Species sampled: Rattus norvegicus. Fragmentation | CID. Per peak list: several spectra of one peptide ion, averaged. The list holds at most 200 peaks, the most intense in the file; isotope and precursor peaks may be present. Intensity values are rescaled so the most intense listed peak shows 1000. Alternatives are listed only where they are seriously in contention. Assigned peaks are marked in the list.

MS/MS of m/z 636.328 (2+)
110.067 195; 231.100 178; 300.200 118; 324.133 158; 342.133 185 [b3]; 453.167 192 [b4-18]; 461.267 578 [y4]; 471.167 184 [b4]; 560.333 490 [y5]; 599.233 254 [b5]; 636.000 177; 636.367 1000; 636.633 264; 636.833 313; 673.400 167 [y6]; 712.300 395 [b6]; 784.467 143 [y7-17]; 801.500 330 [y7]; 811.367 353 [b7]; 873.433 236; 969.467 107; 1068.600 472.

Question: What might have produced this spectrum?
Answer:
* Q[Gln->pyro-Glu]ETEQLVSNLK, 0.99

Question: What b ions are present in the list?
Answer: b3, b4, b5, b6 and b7.